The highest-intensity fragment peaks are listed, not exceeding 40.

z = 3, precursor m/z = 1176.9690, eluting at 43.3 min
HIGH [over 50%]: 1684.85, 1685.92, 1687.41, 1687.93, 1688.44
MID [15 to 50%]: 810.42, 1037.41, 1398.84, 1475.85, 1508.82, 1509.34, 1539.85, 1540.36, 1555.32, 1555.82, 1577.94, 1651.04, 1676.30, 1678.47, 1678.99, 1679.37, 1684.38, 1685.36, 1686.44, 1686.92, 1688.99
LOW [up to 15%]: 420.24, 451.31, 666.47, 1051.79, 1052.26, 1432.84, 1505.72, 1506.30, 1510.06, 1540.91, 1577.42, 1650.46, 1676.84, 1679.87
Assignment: (+304.21)-DVSQ(+0.98)SSSYSQTEEK(+304.21)AHGK(+304.21)SQK(+304.21)
Estimated confidence: very weak, 30%
Lower-ranked matches: (+304.21)-DVSQSSSYSQ(+0.98)TEEK(+304.21)AHGK(+304.21)SQK(+304.21) [very weak, 30%]; (+304.21)-DVSQSSSYSQTEEK(+304.21)AHGK(+304.21)SQ(+0.98)K(+304.21) [very weak, 10%]
Same sequence; the site is what is uncertain.
Neutral mass: 3527.885 Da
Fragment matches under the best match: 1037.41 [y(20)^3], 1555.82 [y(20)^2], 1539.85 [b(20)^2], 1475.85 [b(19)^2 or b(11)], 451.31 [y(1)], 1506.30 [y(19)^2], 420.24 [b(1)], 666.47 [y(3)]

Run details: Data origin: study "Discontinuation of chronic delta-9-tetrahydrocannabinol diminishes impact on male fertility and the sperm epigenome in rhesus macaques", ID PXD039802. Sample from Macaca mulatta. Recorded for this sample: run type: fraction series; material: seminal fluid; mixed conditions: pre-THC, moderate THC, heavy THC and post-discontinuation samples plus pooled reference. Digestion was done with trypsin. Instrument of acquisition: Orbitrap Fusion. Fragment m/z values are accurate only to about 0.5.